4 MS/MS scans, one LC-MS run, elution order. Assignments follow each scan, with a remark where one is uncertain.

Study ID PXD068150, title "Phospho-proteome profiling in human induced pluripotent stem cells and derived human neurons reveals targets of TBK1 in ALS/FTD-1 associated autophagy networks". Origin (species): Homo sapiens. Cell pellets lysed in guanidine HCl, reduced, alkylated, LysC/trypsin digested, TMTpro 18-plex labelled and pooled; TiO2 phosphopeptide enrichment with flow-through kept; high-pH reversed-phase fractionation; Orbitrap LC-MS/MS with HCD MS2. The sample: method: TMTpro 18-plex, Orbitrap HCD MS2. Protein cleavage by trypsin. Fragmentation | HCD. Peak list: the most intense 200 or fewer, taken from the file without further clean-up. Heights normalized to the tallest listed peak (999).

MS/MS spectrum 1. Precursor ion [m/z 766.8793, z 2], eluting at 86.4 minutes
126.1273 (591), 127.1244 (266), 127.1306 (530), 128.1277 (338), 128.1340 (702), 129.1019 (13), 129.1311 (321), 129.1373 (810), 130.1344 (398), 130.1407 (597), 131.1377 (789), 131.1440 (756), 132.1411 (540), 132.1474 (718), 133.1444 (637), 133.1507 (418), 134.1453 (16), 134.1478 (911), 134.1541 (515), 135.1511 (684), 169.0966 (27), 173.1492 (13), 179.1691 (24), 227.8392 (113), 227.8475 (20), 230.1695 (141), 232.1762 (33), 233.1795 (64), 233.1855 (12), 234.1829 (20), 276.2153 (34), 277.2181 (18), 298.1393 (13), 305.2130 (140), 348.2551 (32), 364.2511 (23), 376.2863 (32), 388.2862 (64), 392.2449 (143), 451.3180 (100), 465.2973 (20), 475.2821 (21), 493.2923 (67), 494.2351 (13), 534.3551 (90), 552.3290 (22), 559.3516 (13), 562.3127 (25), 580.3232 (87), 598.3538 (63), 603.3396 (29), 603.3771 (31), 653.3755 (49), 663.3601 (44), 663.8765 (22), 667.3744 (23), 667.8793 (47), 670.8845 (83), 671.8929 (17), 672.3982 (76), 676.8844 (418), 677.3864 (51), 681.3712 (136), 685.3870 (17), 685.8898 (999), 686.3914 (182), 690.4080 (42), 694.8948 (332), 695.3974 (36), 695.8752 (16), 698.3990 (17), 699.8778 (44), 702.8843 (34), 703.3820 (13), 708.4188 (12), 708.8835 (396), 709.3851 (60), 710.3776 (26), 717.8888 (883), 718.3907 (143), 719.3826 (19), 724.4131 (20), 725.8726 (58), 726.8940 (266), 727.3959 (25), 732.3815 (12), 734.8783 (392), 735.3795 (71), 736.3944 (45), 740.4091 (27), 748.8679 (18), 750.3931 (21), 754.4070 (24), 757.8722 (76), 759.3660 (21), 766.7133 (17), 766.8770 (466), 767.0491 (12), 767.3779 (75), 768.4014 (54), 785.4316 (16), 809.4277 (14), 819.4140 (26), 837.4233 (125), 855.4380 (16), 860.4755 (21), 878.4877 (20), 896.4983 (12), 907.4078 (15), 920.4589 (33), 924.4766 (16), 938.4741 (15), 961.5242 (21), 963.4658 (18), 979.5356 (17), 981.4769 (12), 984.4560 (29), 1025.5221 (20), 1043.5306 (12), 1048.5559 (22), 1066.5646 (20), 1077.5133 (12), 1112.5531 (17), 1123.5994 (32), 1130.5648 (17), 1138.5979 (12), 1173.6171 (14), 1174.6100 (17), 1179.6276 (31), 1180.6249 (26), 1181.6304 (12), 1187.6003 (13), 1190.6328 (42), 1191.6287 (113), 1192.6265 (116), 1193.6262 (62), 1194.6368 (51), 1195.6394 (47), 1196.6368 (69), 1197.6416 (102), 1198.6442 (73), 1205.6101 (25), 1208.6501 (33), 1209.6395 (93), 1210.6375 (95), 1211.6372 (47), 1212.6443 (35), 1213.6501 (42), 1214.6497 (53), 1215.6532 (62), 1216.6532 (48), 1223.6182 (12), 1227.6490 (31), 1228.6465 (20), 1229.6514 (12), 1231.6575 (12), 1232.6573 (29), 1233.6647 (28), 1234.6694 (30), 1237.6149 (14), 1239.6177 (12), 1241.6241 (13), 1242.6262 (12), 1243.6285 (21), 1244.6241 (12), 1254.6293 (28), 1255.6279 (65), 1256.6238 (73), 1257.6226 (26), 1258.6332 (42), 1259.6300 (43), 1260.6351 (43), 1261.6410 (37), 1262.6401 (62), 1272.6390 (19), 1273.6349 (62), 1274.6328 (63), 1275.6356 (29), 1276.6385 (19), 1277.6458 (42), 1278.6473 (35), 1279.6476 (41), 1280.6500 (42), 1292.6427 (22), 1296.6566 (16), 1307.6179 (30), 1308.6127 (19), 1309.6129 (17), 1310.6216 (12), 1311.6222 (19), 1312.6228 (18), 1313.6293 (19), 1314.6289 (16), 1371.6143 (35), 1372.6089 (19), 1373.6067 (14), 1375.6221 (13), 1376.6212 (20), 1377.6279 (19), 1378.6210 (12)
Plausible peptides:
#1 [+304.2071]-STSTSS[+79.9663]M[+15.9949]K[+304.2071]: 70%
#2 [+304.2071]-STSTS[+79.9663]SM[+15.9949]K[+304.2071]: 25%
These differ only in where the modification sits.
Labelled peaks for the first candidate:
126.1273  reporter ion
127.1244  reporter ion
127.1306  reporter ion
128.1277  reporter ion
128.1340  reporter ion
129.1311  reporter ion
129.1373  reporter ion
130.1344  reporter ion
130.1407  reporter ion
131.1377  reporter ion
131.1440  reporter ion
132.1411  reporter ion
132.1474  reporter ion
133.1444  reporter ion
133.1507  reporter ion
134.1453  reporter ion
134.1478  reporter ion
134.1541  reporter ion
135.1511  reporter ion
305.2130  whole tag
364.2511  a1
392.2449  b1
451.3180  y1
465.2973  a2
475.2821  b2-18
493.2923  b2
534.3551  y2-64
552.3290  a3
562.3127  b3-18
580.3232  b3
598.3538  y2
653.3755  a4
663.3601  b4-18
667.3744  y3-98
681.3712  b4
717.8888  precursor-98^2
718.3907  precursor-98^2 iso1
734.8783  precursor-64^2
735.3795  precursor-64^2 iso1
750.3931  b5-18
754.4070  y4-98
757.8722  precursor-18^2
766.8770  precursor^2
767.3779  precursor^2 iso1
837.4233  b6-98
984.4560  b7-98
1043.5306  y7-98
1077.5133  y7-64

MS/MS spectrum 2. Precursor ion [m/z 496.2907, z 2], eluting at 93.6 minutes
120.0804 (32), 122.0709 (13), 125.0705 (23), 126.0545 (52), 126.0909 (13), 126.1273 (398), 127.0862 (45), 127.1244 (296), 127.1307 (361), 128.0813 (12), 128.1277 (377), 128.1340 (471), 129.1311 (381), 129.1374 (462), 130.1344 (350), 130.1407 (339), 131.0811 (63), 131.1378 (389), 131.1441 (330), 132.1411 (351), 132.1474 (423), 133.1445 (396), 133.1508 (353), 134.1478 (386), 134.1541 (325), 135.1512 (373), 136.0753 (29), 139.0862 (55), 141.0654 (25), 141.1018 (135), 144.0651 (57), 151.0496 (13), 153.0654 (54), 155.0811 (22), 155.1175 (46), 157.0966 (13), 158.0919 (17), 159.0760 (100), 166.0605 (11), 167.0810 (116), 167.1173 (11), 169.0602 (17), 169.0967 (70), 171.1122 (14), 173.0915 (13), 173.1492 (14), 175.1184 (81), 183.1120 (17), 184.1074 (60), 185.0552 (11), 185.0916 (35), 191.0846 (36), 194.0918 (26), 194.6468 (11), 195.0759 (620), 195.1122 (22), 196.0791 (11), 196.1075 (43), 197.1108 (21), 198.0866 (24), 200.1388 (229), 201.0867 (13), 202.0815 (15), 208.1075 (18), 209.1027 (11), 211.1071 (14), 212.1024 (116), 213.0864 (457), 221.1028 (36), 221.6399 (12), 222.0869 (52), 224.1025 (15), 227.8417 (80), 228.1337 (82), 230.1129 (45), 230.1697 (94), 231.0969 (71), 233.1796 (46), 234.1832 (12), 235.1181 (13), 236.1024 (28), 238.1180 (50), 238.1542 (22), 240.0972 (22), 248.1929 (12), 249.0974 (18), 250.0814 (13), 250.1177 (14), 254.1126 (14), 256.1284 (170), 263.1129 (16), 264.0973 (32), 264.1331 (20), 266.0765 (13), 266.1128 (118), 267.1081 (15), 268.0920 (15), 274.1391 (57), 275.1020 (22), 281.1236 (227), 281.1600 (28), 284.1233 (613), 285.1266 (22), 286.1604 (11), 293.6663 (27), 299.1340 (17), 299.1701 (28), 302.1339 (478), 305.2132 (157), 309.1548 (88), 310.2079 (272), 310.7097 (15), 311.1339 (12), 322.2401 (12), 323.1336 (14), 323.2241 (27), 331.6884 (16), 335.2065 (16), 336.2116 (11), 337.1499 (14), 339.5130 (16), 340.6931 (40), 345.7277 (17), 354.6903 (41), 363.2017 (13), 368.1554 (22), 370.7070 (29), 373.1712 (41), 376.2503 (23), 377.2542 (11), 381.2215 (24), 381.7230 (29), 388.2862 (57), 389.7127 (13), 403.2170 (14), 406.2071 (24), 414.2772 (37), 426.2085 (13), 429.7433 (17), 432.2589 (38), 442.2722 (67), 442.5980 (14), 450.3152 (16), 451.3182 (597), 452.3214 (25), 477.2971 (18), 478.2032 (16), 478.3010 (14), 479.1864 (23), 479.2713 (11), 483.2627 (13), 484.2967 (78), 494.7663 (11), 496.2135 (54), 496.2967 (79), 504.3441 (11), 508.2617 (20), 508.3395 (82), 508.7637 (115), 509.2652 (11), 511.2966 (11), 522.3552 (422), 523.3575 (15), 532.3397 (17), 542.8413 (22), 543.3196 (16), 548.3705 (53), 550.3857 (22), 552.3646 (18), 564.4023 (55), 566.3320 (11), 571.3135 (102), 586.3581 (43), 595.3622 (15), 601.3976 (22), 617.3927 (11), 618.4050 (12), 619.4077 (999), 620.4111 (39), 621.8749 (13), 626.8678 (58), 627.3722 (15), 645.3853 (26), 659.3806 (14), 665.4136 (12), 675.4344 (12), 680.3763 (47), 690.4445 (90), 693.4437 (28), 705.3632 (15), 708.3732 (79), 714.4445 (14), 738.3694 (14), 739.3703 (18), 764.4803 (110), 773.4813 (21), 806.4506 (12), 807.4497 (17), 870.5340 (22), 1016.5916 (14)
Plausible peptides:
#1 [+42.0106]-TSAAPAK[+304.2071]: 99%
Modified residues: acetylation on the N-terminus and a TMTpro tag on K7 | Matched intensity: 66% | Residues the ladder does not order: none
Labelled peaks:
126.1273  reporter ion
127.1244  reporter ion
127.1307  reporter ion
128.1277  reporter ion
128.1340  reporter ion
129.1311  reporter ion
129.1374  reporter ion
130.1344  reporter ion
130.1407  reporter ion
131.0811  int SA-28
131.1378  reporter ion
131.1441  reporter ion
132.1411  reporter ion
132.1474  reporter ion
133.1445  reporter ion
133.1508  reporter ion
134.1478  reporter ion
134.1541  reporter ion
135.1512  reporter ion
141.0654  int SA-18
141.1018  int AP-28
144.0651  b1
159.0760  int SA
169.0967  int AP
212.1024  int SAA-18
213.0864  b2-18
230.1129  int SAA
231.0969  b2
274.1391  a3
284.1233  b3-18
285.1266  b3-18 iso1
302.1339  b3
305.2132  whole tag
345.7277  y4^2
373.1712  b4
451.3182  y1
452.3214  y1 iso1
504.3441  y2-18
522.3552  y2
523.3575  y2 iso1
601.3976  y3-18
619.4077  y3
620.4111  y3 iso1
690.4445  y4

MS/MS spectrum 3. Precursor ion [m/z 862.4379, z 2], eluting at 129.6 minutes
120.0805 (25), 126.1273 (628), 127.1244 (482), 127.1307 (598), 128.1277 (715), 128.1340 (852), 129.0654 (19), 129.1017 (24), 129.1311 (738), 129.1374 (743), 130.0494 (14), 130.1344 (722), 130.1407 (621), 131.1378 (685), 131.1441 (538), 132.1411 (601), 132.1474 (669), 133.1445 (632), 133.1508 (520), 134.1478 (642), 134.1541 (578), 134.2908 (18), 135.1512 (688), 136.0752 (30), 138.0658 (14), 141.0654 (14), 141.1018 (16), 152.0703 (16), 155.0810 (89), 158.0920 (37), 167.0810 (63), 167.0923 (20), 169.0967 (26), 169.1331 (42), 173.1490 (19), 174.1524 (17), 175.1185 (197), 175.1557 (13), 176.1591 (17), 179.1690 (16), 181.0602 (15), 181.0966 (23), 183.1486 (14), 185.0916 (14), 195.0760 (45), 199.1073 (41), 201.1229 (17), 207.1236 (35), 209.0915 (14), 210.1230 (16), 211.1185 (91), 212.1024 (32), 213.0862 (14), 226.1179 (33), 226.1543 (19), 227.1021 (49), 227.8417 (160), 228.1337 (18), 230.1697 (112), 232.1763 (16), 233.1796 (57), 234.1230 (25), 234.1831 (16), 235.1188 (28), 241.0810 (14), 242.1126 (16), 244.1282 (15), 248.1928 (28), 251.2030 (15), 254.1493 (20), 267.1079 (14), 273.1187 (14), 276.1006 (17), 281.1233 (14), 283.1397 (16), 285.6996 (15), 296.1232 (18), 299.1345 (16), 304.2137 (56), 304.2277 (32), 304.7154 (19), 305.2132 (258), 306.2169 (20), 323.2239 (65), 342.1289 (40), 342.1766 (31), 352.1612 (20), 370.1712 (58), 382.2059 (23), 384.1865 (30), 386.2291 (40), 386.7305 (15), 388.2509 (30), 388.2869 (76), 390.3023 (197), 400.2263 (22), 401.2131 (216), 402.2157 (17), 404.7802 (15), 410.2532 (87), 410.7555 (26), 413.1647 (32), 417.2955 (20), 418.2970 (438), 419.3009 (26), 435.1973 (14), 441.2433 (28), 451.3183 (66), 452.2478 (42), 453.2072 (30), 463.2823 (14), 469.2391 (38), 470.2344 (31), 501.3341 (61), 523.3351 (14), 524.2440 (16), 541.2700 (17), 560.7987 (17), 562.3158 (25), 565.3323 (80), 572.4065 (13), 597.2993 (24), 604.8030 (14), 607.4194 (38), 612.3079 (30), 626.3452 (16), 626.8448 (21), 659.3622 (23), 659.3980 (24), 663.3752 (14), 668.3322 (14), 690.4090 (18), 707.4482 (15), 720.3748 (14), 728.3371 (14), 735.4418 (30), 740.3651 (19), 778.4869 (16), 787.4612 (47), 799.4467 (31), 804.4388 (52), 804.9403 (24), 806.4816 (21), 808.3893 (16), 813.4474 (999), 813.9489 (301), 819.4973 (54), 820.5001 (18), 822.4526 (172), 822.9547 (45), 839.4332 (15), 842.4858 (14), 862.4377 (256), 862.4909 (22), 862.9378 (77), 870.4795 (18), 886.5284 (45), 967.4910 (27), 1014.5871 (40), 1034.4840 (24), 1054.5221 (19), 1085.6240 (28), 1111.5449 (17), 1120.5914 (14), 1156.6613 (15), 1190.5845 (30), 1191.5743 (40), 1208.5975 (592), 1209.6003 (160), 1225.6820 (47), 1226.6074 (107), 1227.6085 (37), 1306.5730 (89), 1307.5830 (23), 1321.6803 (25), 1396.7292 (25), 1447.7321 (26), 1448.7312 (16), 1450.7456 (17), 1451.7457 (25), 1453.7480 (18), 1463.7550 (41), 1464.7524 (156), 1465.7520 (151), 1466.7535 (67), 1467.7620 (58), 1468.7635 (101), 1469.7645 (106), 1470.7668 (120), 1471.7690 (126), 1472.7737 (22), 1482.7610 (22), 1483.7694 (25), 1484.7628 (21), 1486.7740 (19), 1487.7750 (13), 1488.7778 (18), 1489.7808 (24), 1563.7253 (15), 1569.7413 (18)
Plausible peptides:
#1 [+304.2071]-LPGSGAVQAAS[+79.9663]PER: 99%
Modified residues: a TMTpro tag on the N-terminus and phosphorylation on S11 | Matched intensity: 78% | Residues the ladder does not order: P2-S4, G5-A6, P12-E13
Labelled peaks:
126.1273  reporter ion
127.1244  reporter ion
127.1307  reporter ion
128.1277  reporter ion
128.1340  reporter ion
129.0654  int GA
129.1311  reporter ion
129.1374  reporter ion
130.1344  reporter ion
130.1407  reporter ion
131.1378  reporter ion
131.1441  reporter ion
132.1411  reporter ion
132.1474  reporter ion
133.1445  reporter ion
133.1508  reporter ion
134.1478  reporter ion
134.1541  reporter ion
135.1512  reporter ion
155.0810  int PG
158.0920  y1-17
175.1185  y1
199.1073  int PE-28
209.0915  int PE-18
227.1021  int PE
228.1337  int VQ
242.1126  int PGS
273.1187  int GSGA
299.1345  int PGSG
305.2132  whole tag
306.2169  whole tag iso1
370.1712  int PGSGA
384.1865  y3-17
390.3023  a1
401.2131  y3
402.2157  y3 iso1
418.2970  b1
419.3009  b1 iso1
469.2391  int PGSGAV
470.2344  y4-98
541.2700  y5-98
604.8030  y13-98^2
612.3079  y6-98
659.3980  b4
740.3651  y7-98
787.4612  b6
813.4474  precursor-98^2
813.9489  precursor-98^2 iso1
839.4332  y8-98
862.4377  precursor^2
862.9378  precursor^2 iso1
886.5284  b7
967.4910  y10-98
1014.5871  b8
1054.5221  y11-98
1085.6240  b9
1111.5449  y12-98
1156.6613  b10
1208.5975  y13-98
1209.6003  y13-98 iso1
1225.6820  b11-98
1306.5730  y13
1307.5830  y13 iso1

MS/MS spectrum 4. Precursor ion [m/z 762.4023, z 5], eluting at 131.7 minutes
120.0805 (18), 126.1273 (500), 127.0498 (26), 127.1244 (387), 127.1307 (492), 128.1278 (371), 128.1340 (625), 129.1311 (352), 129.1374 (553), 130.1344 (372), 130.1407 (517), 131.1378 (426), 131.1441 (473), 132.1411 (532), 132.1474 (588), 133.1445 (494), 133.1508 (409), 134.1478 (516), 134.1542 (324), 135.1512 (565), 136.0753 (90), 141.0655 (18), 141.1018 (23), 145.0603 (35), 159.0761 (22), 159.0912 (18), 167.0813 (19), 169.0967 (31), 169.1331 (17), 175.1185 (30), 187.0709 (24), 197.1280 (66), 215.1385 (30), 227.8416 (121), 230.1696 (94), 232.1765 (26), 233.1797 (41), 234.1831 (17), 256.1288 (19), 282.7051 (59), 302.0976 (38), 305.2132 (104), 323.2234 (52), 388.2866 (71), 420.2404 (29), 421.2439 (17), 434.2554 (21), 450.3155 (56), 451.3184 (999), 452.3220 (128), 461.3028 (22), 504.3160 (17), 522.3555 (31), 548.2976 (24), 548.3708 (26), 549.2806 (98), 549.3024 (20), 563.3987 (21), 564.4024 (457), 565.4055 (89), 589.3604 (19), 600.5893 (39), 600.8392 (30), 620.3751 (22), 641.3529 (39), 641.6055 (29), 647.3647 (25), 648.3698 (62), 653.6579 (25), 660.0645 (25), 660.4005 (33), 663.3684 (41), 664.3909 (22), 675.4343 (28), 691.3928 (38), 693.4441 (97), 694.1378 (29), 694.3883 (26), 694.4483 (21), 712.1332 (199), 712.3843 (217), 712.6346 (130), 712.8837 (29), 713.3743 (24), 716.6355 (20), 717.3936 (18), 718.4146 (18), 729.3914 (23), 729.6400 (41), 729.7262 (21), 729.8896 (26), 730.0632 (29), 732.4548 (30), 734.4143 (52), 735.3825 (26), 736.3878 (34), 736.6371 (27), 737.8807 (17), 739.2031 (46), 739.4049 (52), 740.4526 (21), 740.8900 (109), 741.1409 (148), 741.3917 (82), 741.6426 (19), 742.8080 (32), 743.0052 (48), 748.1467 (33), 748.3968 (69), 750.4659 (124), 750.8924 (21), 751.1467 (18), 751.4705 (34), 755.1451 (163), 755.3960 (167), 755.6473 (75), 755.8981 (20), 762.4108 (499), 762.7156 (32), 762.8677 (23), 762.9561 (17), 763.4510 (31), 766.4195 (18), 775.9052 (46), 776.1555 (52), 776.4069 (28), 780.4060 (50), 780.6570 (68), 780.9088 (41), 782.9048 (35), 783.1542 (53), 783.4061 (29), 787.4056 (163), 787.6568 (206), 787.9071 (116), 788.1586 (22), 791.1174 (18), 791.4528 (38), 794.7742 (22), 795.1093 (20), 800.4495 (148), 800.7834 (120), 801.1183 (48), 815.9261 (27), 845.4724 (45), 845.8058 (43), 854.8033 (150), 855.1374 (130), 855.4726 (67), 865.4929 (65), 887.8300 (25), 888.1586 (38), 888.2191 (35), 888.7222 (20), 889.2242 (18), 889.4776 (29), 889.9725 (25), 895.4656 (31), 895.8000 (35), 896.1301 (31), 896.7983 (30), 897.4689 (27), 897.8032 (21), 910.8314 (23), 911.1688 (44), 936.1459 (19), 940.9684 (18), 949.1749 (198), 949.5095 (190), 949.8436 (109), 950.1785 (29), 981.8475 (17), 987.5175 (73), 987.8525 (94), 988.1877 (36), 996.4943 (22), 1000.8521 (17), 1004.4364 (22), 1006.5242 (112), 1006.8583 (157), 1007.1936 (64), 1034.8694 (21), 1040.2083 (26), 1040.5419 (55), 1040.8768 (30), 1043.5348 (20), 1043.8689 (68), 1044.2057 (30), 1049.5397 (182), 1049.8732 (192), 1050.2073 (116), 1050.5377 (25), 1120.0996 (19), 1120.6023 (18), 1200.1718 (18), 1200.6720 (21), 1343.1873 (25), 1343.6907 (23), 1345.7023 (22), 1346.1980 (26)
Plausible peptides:
#1 [+304.2071]-EDK[+304.2071]PK[+304.2071]PVRDEYEYVS[+79.9663]DDGELK[+304.2071]: 95%
Modified residues: a TMTpro tag on the N-terminus, a TMTpro tag on K3, a TMTpro tag on K5, phosphorylation on S15 and a TMTpro tag on K21 | Matched intensity: 62% | Residues the ladder does not order: K3-K5, P6-D9, E10-E12, S15-D16
Labelled peaks:
126.1273  reporter ion
127.1244  reporter ion
127.1307  reporter ion
128.1278  reporter ion
128.1340  reporter ion
129.1311  reporter ion
129.1374  reporter ion
130.1344  reporter ion
130.1407  reporter ion
131.1378  reporter ion
131.1441  reporter ion
132.1411  reporter ion
132.1474  reporter ion
133.1445  reporter ion
133.1508  reporter ion
134.1478  reporter ion
134.1542  reporter ion
135.1512  reporter ion
136.0753  Imm-Y
282.7051  y2^2
302.0976  int DGE
305.2132  whole tag
434.2554  b1
451.3184  y1
452.3220  y1 iso1
504.3160  b5^3
549.2806  b2
564.4024  y2
565.4055  y2 iso1
660.0645  b9^3
660.4005  b9^3 iso1
675.4343  y3-18
693.4441  y3
694.4483  y3 iso1
732.4548  y4-18
742.8080  precursor-98^5
743.0052  precursor-98^5 iso1
750.4659  y4
751.4705  y4 iso1
800.4495  b12^3
800.7834  b12^3 iso1
801.1183  b12^3 iso2
854.8033  b13^3
855.1374  b13^3 iso1
855.4726  b13^3 iso2
865.4929  y5
887.8300  b14^3
888.1586  b14^3 iso1
1049.5397  y7-98
1050.5377  y7-98 iso1
1200.1718  b12^2
1200.6720  b12^2 iso1